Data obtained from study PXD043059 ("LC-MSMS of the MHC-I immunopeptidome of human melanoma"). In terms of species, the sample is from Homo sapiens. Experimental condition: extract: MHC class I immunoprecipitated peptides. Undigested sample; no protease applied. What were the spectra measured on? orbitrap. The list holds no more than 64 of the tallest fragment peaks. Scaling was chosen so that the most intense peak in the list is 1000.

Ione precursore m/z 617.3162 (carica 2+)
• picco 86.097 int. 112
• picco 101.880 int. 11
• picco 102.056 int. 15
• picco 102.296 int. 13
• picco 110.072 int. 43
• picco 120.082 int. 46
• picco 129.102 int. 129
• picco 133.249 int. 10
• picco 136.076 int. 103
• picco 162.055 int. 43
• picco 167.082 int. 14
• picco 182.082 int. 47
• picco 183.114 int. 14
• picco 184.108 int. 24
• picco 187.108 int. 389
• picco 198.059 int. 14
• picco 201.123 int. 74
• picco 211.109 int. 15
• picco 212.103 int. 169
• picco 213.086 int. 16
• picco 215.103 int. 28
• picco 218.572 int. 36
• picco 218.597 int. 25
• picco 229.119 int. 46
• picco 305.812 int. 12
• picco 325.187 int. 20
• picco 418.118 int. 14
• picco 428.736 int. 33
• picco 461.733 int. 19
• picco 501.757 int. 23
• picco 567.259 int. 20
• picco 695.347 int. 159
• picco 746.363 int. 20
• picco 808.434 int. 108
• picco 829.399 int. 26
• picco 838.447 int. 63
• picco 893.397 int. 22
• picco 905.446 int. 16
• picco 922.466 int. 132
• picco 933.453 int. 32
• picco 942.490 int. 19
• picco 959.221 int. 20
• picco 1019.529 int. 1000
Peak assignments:
mz,ion
182.082,y1 +Y
567.259,y4 +RND
695.347,y5 +K
808.434,y6 +I
922.466,y7 +N
1019.529,y8 +P
215.103,b2 +DV
905.446,y7-NH3
501.757,y8-NH3^2+
325.187,b6-H2O^2+
187.108,a2
184.108,int PN-CO
212.103,int PN
86.097,imm(L/I)
136.076,imm(Y)
First choice: DVPNIKRNDY
Confidence: 99%
PTMs: none | Chemical formula: C53H84N16O18 | Monoisotopic mass: 1232.6149 Da | Error: +2.3 ppm | Intensity explained: 74% | Bond coverage: 6 of 9 | From protein: Eukaryotic translation initiation factor 5A-2 (EIF5A2, Q9GZV4) | Position in protein: 80-89 | Organism: Homo sapiens | Measured neutral mass: 1232.618 Da | Stretches of unproven order: D1-V2, R7-D9